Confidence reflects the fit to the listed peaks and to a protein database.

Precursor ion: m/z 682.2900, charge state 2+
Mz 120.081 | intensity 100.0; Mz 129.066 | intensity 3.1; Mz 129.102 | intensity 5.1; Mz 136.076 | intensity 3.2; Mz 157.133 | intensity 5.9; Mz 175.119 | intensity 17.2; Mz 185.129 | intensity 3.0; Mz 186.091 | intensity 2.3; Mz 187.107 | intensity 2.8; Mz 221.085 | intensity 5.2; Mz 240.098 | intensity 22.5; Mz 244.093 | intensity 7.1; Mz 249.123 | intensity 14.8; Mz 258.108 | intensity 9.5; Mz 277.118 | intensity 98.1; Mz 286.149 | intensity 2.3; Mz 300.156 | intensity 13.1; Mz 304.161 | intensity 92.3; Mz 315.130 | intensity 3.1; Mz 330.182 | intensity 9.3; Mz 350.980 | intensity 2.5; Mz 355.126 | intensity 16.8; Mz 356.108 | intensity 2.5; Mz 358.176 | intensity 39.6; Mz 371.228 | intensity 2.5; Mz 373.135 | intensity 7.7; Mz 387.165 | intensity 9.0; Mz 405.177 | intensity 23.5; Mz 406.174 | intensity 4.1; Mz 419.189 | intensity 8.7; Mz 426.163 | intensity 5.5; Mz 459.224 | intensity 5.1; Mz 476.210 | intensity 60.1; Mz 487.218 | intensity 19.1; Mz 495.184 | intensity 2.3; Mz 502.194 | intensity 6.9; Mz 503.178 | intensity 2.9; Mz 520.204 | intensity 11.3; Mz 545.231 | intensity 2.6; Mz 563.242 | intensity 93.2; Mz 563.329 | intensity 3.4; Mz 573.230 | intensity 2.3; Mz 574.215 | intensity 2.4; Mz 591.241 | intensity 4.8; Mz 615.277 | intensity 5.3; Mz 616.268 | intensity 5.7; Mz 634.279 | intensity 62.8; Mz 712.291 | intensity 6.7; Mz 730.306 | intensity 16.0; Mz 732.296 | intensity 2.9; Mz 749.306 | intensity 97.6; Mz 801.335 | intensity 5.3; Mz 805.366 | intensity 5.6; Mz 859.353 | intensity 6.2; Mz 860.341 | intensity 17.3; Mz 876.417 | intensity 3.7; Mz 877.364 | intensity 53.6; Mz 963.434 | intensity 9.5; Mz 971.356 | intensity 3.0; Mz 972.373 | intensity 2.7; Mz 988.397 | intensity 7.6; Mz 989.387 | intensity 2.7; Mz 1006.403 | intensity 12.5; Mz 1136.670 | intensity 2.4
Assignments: [(175.119, "y1+"), (304.161, "y2+"), (419.189, "y3+"), (476.210, "y4+"), (563.242, "y5+"), (634.279, "y6+"), (749.306, "y7+"), (877.364, "y8+"), (1006.403, "y9+"), (358.176, "b3+"), (487.218, "b4+"), (615.277, "b5+"), (730.306, "b6+"), (801.335, "b7+"), (286.149, "y2-H2O+"), (545.231, "y5-H2O+"), (616.268, "y6-H2O+"), (859.353, "y8-H2O+"), (860.341, "y8-NH3+"), (988.397, "y9-H2O+"), (989.387, "y9-NH3+"), (712.291, "b6-H2O+"), (330.182, "a3+"), (459.224, "a4+"), (240.098, "internal-EQ-H2O"), (244.093, "internal-QD"), (249.123, "internal-FE-CO"), (258.108, "internal-EQ"), (277.118, "internal-FE"), (315.130, "internal-QDA"), (355.126, "internal-EQD-H2O"), (373.135, "internal-EQD"), (387.165, "internal-FEQ-H2O"), (405.177, "internal-FEQ"), (520.204, "internal-FEQD"), (120.081, "imm F")]
Plausible peptides:
  [Gln->pyro-Glu]-QVFEQDASGDER [99%]
Mods: cyclisation to pyroglutamate on the N-terminus; Elemental formula: C56H82N16O24; Calculated mass: 1362.5688 Da; Intensity explained: 89%; Bond coverage: 9 of 11; Species: Homo sapiens; Neutral mass: 1362.565 Da; Residues whose order the peaks leave open: Q1-F3

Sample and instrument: Species sampled: Homo sapiens. Proteolytic enzyme: trypsin. Precursor fragmentation: HCD.